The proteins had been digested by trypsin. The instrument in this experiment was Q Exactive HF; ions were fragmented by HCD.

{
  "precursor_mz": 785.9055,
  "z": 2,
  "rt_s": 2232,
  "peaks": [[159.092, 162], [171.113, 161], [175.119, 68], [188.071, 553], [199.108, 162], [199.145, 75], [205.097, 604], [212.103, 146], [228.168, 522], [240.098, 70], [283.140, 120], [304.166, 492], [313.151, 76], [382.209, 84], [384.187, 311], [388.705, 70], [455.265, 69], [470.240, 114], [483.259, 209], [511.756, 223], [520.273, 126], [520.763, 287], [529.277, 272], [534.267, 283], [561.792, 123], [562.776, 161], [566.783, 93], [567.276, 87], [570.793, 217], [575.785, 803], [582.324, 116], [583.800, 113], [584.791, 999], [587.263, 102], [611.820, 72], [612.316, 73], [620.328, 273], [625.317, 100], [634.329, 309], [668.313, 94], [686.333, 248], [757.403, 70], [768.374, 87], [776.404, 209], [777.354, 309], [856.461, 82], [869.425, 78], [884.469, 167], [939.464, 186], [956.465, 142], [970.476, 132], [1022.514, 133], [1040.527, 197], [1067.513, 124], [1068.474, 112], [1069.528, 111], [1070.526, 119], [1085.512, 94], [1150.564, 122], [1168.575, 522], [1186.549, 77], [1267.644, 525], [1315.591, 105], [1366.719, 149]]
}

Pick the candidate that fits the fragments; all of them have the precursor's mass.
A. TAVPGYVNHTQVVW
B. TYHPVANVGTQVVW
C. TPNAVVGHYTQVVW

Answer: C
Compare the matched b and y ions: 11 for A, 11 for B and 18 for C.

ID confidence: 99%
Ions assigned: immonium W = 159.09, a2 = 171.11, b2 = 199.11, VV internal = 199.15, y1 = 205.10, PN internal = 212.10, PNA internal = 283.14, y2 = 304.17, b3 = 313.15, PNAV internal = 382.21, b4 = 384.19, b8^2+ = 388.71, a5 = 455.27, b9^2+ = 470.24, b5 = 483.26, b10-H2O^2+ = 511.76, b10^2+ = 520.76, b11-H2O^2+ = 575.79, b6 = 582.32, b11^2+ = 584.79, b12-H2O^2+ = 625.32, b12^2+ = 634.33, b8 = 776.40, b9 = 939.46, b10-H2O = 1022.51, b10 = 1040.53, b11-H2O = 1150.56, b11 = 1168.58, b12 = 1267.64, b13 = 1366.72